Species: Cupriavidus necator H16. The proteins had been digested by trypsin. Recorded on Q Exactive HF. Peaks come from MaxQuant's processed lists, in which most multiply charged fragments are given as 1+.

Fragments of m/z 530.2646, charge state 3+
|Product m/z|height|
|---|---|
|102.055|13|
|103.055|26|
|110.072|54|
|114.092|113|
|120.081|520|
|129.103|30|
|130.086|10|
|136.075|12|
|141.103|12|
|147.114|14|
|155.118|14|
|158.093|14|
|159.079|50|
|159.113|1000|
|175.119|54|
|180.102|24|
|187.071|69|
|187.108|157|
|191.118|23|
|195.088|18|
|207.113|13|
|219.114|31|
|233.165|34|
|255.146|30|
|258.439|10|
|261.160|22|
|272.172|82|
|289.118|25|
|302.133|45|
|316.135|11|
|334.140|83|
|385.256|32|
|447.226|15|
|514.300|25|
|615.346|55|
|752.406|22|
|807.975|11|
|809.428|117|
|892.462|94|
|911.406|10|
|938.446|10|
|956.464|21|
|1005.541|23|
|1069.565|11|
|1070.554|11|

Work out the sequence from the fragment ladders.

The precursor m/z of 530.2646 at charge 3+ translates to a neutral mass of 1587.772 Da.

y series, C-terminal end first, starting from the mass of water plus a proton (19.018):
y1 175.119: +156.101 = R
y2 272.172: +97.053 = P
y3 385.256: +113.084 = L/I
y4 514.300: +129.044 = E
y5 615.346: +101.046 = T
y6 752.406: +137.060 = H
y7 809.428: +57.022 = G
y8 956.464: +147.036 = M(+15.99)
Going from the last y ion to the whole peptide (MH+): 632.32 = residues not identified by this step

The b ladder begins at 1.007 (a proton) and is read from the N-terminus:
b2 187.108: +186.101 = possibly S + V (order not shown)
b3 302.133: +115.025 = D

Across the two ladders, b 302.133 to the complement of y 956.464: 331.19 = residues not identified by this step

The steps fix <gap 186.101>D<gap 331.19>M[Oxidation]GHTELPR, where a mass stands for residues that they leave open. Each L may be isoleucine.

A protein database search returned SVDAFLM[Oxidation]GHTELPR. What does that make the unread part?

The gap of 186.101 is SV, calculated 186.100.
The gap of 331.19 is AFL, calculated 331.190.
Calculated mass 1587.772 Da; observed 1587.772 Da.

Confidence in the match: secure, 99%
Marked peaks: 102.055 (immonium E), 110.072 (immonium H), 120.081 (immonium F), 158.093 (y_1-NH3), 159.113 (a_2), 175.119 (y_1), 187.071 (internal DA), 187.108 (b_2), 191.118 (internal AF-CO), 195.088 (internal GH), 219.114 (internal AF), 233.165 (internal FL-CO), 255.146 (y_2-NH3), 261.160 (internal FL), 272.172 (y_2), 302.133 (b_3), 334.140 (internal DAF), 385.256 (y_3), 447.226 (internal DAFL), 514.300 (y_4), 615.346 (y_5), 752.406 (y_6), 809.428 (y_7), 892.462 (y_8-CH4SO), 938.446 (y_8-H2O), 956.464 (y_8)